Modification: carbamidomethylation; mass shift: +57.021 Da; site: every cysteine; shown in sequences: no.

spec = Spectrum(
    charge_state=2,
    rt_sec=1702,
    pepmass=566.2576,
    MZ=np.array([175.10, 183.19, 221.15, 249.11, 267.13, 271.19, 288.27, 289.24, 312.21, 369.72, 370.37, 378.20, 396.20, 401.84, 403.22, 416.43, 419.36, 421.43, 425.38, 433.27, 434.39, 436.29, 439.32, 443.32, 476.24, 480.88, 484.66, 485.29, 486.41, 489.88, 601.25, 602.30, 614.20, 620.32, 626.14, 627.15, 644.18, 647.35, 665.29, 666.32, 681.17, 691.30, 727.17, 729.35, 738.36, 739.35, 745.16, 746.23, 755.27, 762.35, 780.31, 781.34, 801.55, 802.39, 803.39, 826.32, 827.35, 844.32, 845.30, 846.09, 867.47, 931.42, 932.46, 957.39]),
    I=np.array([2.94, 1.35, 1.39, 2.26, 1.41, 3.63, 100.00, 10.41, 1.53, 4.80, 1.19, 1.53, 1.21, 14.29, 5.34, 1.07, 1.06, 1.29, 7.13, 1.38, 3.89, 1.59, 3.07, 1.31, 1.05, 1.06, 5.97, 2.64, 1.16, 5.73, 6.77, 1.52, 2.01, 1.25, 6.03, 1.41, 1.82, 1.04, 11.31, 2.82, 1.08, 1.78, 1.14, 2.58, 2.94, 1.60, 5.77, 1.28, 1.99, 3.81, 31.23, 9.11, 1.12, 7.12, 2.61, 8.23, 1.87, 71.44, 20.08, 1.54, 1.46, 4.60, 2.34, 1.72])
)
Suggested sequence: VTEHM(+15.99)DDIR (high, 99%)
PTMs: oxidation on M5; Molecular formula: C45H74N14O18S; Intensity explained: 64%; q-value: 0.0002; Protein: Cysteine--tRNA ligase (cysS, Q6MKR7); Position in protein: 114-122; Order not shown by the fragments: V1-T2
Peak assignments: 175.10: y(1), 288.27: y(2), 403.22: y(3), 665.29: y(5), 802.39: y(6), 401.84: y(6)²⁺, 931.42: y(7), 614.20: b(5), 729.35: b(6), 844.32: b(7), 271.19: y(2)-NH3, 826.32: b(7)-H2O, 439.32: a(4), 666.32: y(5) M+1, 803.39: y(6) M+1, 827.35: b(7)-H2O M+1, 845.30: b(7) M+1, 932.46: y(7) M+1

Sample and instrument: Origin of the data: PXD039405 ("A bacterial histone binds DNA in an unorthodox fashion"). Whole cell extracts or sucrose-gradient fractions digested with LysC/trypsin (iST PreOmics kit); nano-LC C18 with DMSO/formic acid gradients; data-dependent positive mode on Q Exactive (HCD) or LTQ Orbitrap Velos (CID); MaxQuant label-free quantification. Sample details: organism: Bdellovibrio bacteriovorus; material: cells; extract: sucrose gradient top fraction (soluble cytosolic proteins); method: LTQ Orbitrap Velos, CID, 120 min stepped gradient. Digestion of the proteins employed trypsin. For these spectra the fragmentation method was CID. Low-resolution MS/MS; allow 0.5 m/z on fragment masses.